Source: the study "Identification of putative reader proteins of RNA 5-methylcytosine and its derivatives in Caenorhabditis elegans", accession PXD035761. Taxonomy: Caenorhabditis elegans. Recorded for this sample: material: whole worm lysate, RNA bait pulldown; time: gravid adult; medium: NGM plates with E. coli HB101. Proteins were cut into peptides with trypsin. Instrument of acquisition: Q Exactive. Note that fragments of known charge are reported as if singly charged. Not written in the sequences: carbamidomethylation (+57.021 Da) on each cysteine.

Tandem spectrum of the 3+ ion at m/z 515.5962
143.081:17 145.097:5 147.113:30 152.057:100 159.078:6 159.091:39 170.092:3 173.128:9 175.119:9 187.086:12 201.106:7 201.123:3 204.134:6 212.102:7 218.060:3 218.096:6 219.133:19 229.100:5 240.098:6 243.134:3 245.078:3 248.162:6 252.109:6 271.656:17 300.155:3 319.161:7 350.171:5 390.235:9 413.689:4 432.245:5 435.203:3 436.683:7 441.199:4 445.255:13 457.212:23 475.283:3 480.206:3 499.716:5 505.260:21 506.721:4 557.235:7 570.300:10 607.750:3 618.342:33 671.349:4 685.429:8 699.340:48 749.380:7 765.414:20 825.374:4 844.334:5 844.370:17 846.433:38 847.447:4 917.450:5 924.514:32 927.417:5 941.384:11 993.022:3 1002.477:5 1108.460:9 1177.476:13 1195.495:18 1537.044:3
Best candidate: DGQRIEPMLDAATK (0.99)
Modifications: none; Elemental formula: C64H109N19O23S; Matched intensity: 32%; Bonds covered: 9 of 13; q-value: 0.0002; From protein: DNA topoisomerase 2 top-2 (top-2, Q23670); Position in protein: 1271-1284; Neutral mass: 1543.767 Da; Order taken from the database: D1-R4
Ion assignments:
* 147.113 = y1
* 248.162 = y2
* 300.155 = internal LDA
* 350.171 = b6++
* 390.235 = y4
* 457.212 = b4
* 505.260 = y5
* 570.300 = b5
* 618.342 = y6
* 671.349 = a6
* 699.340 = b6
* 749.380 = y7
* 846.433 = y8
* 927.417 = b8